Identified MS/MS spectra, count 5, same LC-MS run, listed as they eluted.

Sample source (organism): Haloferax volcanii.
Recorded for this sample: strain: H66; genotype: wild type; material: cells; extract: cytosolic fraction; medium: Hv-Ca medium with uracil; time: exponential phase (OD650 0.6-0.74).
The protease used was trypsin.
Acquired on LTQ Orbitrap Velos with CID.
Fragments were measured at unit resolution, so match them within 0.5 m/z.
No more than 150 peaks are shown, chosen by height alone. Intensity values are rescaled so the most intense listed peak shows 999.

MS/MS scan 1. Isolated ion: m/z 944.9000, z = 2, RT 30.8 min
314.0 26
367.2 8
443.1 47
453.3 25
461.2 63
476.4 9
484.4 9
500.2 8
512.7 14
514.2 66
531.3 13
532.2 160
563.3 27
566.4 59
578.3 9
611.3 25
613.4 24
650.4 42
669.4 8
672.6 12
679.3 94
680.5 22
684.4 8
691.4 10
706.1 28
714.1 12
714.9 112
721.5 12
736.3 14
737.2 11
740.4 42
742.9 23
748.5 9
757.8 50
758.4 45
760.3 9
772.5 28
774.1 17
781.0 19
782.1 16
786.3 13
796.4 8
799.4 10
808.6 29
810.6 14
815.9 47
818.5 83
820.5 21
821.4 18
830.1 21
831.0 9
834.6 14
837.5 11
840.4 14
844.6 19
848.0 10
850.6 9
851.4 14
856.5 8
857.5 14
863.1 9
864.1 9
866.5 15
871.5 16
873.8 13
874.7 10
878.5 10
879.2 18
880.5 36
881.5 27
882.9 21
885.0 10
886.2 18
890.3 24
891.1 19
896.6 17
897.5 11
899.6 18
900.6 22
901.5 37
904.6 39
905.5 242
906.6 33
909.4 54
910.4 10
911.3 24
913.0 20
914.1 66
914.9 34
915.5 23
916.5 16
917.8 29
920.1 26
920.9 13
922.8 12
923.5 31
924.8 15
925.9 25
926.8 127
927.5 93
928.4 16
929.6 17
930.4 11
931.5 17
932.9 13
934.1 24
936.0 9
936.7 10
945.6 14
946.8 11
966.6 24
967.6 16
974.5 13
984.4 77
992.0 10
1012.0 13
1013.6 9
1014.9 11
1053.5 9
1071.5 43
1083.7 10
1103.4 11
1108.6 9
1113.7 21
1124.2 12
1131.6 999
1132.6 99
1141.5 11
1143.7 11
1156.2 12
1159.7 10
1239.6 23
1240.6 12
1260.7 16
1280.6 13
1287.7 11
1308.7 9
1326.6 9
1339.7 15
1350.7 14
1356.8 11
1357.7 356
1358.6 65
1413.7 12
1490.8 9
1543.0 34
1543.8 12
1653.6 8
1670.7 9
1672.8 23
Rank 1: [+42.0106]-SESDAPEPESPASSEEAK - confident
Theoretical neutral mass: 1887.7858 Da
Error: -0.2 ppm
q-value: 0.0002
Protein match: Small ribosomal subunit protein uS7 (rps7, A0A8T5C136)
Protein positions: 2-19
Residues whose order the peaks leave open: P6-E7, P8-E9, P11-A12, S14-K18
Labelled peaks:
443.1	b(4)-H2O
453.3	y(9)++
461.2	b(4)
514.2	b(5)-H2O
532.2	b(5)
563.3	y(5)
566.4	y(11)++
611.3	b(6)-H2O
650.4	y(6)
679.3	y(13)++
714.9	y(14)++
740.4	b(7)-H2O
758.4	b(7)
772.5	y(15)++
815.9	y(16)++
818.5	y(8)
880.5	y(17)++
905.5	y(9)
906.6	y(9) iso1
966.6	b(9)-H2O
967.6	b(9)-H2O iso1
984.4	b(9)
1071.5	b(10)
1131.6	y(11)
1132.6	y(11) iso1
1239.6	b(12)
1240.6	b(12) iso1
1357.7	y(13)
1358.6	y(13) iso1

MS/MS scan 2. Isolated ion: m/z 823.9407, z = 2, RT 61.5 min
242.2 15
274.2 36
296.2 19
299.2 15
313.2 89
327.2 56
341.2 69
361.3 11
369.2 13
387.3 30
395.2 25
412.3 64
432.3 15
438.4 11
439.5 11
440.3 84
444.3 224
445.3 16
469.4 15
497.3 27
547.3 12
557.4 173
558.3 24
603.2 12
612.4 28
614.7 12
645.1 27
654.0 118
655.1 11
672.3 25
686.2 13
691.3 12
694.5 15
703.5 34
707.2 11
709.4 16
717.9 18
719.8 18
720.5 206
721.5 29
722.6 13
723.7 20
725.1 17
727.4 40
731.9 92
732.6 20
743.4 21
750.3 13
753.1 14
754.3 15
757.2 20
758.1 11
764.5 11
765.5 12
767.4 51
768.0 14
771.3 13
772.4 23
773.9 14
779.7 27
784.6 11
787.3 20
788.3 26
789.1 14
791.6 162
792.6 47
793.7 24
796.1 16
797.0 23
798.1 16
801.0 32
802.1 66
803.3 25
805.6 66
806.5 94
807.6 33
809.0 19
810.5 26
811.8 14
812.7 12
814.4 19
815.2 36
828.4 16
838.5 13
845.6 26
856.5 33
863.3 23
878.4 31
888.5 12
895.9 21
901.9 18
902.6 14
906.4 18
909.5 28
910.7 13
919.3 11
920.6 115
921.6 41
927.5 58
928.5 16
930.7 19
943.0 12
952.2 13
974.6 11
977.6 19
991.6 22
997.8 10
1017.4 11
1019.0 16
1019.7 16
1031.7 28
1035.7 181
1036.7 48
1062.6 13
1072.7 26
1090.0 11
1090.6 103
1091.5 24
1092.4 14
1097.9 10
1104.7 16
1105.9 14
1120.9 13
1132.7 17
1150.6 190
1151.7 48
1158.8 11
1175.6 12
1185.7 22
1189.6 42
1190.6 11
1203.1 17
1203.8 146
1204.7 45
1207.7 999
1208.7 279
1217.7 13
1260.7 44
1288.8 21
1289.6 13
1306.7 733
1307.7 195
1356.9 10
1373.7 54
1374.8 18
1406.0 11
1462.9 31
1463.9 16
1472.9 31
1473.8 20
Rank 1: IAGVVGDDEAYIGIVR - confident
Theoretical neutral mass: 1645.8675 Da
Error: -0.4 ppm
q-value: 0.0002
Protein match: IMP cyclohydrolase (purO, A0A8T5CWI1)
Protein positions: 107-122
Residues whose order the peaks leave open: I1-A2, G3-V4
Labelled peaks:
274.2	y(2)
313.2	a(4)
341.2	b(4)
387.3	y(3)
412.3	a(5)
440.3	b(5)
444.3	y(4)
445.3	y(4) iso1
497.3	b(6)
557.4	y(5)
558.3	y(5) iso1
612.4	b(7)
654.0	y(12)++
720.5	y(6)
721.5	y(6) iso1
727.4	b(8)
731.9	y(14)++
791.6	y(7)
792.6	y(7) iso1
815.2	prec-H2O++
856.5	b(9)
909.5	b(10)-H2O
910.7	b(10)-H2O iso1
920.6	y(8)
921.6	y(8) iso1
927.5	b(10)
928.5	b(10) iso1
1035.7	y(9)
1036.7	y(9) iso1
1072.7	b(11)-H2O
1090.6	b(11)
1091.5	b(11) iso1
1150.6	y(10)
1151.7	y(10) iso1
1185.7	b(12)-H2O
1189.6	y(11)-H2O
1203.8	b(12)
1204.7	b(12) iso1
1207.7	y(11)
1208.7	y(11) iso1
1260.7	b(13)
1288.8	y(12)-H2O
1289.6	y(12)-H2O iso1
1306.7	y(12)
1307.7	y(12) iso1
1373.7	b(14)
1374.8	b(14) iso1
1462.9	y(14)
1463.9	y(14) iso1
1472.9	b(15)
1473.8	b(15) iso1

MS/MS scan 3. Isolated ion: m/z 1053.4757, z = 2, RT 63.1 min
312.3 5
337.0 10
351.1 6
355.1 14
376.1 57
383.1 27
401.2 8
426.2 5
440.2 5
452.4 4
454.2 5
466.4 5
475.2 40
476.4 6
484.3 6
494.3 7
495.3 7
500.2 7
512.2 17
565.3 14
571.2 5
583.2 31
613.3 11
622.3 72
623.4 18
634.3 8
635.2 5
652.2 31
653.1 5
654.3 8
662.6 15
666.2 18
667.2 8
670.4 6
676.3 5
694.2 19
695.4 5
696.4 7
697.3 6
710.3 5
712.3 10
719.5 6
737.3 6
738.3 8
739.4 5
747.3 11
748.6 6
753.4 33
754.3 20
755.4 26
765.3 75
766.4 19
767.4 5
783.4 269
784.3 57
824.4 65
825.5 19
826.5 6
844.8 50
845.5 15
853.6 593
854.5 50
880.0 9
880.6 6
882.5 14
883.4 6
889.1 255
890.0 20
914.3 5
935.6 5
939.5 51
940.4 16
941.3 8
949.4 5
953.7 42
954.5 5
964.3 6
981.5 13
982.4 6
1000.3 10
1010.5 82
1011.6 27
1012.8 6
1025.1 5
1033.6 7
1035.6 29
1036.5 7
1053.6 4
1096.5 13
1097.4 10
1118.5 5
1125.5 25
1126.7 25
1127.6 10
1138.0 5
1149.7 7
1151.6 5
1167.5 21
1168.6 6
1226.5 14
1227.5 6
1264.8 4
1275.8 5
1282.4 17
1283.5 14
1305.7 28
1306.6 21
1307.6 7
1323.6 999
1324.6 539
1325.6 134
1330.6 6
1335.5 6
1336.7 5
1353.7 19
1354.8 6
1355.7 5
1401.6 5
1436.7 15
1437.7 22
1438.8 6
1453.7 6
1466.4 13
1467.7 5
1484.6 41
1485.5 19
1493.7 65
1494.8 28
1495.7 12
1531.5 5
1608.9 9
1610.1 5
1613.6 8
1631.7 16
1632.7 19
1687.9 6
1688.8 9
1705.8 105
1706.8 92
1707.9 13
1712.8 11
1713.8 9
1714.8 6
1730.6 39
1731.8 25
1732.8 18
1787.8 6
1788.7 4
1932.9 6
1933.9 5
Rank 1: EAEAPDGLPTDADAMFVGGSR - confident
Theoretical neutral mass: 2104.9371 Da
Error: -0.1 ppm
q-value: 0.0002
Protein match: Probable cobalt-precorrin-6B C(15)-methyltransferase (decarboxylating) (cbiT, A0A384L292)
Protein positions: 86-106
Residues whose order the peaks leave open: E1-A2, P5-D6, G7-L8, P9-T10, G18-R21
Labelled peaks:
376.1	y(4)
383.1	b(4)-H2O
475.2	y(5)
476.4	y(5) iso1
622.3	y(6)
623.4	y(6) iso1
652.2	b(7)-H2O
653.1	b(7)-H2O iso1
753.4	y(7)
754.3	y(7) iso1
755.4	a(8)
765.3	b(8)-H2O
766.4	b(8)-H2O iso1
783.4	b(8)
784.3	b(8) iso1
824.4	y(8)
825.5	y(8) iso1
853.6	y(17)++
889.1	y(18)++
939.5	y(9)
940.4	y(9) iso1
953.7	y(19)++
1010.5	y(10)
1011.6	y(10) iso1
1125.5	y(11)
1167.5	b(12)
1168.6	b(12) iso1
1305.7	y(13)-H2O
1323.6	y(13)
1324.6	y(13) iso1
1484.6	b(15)
1485.5	b(15) iso1
1493.7	y(15)
1494.8	y(15) iso1
1705.8	y(17)
1706.8	y(17) iso1

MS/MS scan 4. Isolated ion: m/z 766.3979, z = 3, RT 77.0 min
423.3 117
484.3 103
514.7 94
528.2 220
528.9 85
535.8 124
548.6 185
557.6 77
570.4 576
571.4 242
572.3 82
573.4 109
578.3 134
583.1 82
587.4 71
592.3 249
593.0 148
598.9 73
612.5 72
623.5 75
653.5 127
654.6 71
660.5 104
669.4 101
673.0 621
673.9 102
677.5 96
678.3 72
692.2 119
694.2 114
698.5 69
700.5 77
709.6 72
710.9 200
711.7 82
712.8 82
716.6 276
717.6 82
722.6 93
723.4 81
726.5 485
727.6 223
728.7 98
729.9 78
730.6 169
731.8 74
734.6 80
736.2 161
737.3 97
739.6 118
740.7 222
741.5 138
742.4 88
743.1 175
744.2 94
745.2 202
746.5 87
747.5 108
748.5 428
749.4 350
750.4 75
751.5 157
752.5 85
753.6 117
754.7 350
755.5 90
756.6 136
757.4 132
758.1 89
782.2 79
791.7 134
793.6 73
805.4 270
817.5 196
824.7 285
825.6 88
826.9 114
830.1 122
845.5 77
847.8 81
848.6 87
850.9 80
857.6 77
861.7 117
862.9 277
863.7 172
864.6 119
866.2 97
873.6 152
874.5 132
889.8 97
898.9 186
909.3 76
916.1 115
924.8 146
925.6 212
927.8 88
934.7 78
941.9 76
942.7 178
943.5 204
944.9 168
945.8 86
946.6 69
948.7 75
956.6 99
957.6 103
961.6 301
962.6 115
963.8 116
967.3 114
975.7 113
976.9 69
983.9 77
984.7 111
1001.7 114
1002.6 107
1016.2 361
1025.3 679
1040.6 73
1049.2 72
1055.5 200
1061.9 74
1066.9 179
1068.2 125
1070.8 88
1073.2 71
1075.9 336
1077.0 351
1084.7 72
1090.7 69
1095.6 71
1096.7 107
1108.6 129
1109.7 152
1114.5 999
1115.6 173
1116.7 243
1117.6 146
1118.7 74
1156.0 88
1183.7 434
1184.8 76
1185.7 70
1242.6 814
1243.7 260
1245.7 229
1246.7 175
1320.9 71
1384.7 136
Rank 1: VDDELKELLGAPAETPGLTVTE - confident
Theoretical neutral mass: 2296.1686 Da
Error: +1.4 ppm
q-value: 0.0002
Protein match: Dihydroxyacetone kinase subunit DhaK (dhaK, A0A8T5CY34)
Protein positions: 311-332
Residues whose order the peaks leave open: V1-D3, E4-K6, E7-L9, G10-A11, P12-E14, P16-V20
Labelled peaks:
698.5	y(7)-H2O
700.5	b(6)
716.6	y(7)
717.6	y(7) iso1
791.7	b(15)++
817.5	y(8)
975.7	b(19)++ or y(19)-H2O++
984.7	y(19)++
1016.2	b(20)-H2O++
1025.3	b(20)++
1055.5	b(9)
1075.9	b(21)++
1095.6	b(10)-NH3
1114.5	y(11)
1115.6	y(11) iso1
1183.7	b(11)
1184.8	b(11) iso1
1242.6	y(13)
1243.7	y(13) iso1

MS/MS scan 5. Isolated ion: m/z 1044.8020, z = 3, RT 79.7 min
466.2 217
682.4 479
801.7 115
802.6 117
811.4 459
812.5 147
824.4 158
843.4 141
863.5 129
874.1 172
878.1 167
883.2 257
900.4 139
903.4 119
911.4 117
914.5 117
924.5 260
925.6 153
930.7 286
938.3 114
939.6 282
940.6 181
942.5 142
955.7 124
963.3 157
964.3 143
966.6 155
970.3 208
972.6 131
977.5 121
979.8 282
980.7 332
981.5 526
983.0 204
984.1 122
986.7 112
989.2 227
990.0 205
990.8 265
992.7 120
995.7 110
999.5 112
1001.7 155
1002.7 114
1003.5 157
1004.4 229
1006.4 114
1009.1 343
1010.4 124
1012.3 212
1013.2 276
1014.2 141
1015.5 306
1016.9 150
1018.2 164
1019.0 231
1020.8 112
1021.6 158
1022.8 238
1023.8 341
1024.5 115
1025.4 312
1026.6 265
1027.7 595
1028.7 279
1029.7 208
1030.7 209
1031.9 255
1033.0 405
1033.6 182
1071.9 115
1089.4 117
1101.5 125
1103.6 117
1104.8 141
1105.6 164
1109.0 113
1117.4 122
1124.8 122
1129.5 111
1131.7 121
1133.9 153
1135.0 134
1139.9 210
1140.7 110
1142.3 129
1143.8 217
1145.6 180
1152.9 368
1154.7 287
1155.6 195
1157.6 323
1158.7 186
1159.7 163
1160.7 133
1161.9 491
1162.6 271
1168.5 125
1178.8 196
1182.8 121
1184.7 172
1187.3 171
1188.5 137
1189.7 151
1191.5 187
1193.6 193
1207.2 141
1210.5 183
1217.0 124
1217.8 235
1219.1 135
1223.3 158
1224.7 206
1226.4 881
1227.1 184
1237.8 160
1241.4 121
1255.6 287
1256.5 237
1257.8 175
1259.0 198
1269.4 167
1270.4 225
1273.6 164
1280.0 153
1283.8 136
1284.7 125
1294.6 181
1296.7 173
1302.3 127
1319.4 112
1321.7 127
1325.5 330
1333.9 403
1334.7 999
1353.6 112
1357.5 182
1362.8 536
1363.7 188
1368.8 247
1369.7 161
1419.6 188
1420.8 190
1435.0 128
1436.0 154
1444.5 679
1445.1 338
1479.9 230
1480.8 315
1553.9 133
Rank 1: HVSGADFEGGTVYVDTELTDDIESEGYAR - confident
Theoretical neutral mass: 3131.3843 Da
Error: -0.1 ppm
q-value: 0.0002
Protein match: Isoleucine--tRNA ligase (ileS, A0A8T5C1Z4)
Protein positions: 935-963
Residues whose order the peaks leave open: H1-D6, F7-E8, G10-V12, Y13-V14, D15-E17, S24-E25
Labelled peaks:
682.4	y(6)
811.4	y(7)
812.5	y(7) iso1
843.4	b(8)
900.4	b(9)
924.5	y(8)
925.6	y(8) iso1
1145.6	y(21)++
1154.7	y(10)
1155.6	y(10) iso1
1157.6	b(12)
1158.7	b(12) iso1
1161.9	b(22)++
1226.4	b(23)++
1255.6	y(11)
1256.5	y(11) iso1
1283.8	y(23)++
1333.9	b(25)++
1362.8	b(26)++
1368.8	y(12)
1369.7	y(12) iso1
1419.6	b(14)
1420.8	b(14) iso1
1444.5	b(27)++
1479.9	b(28)++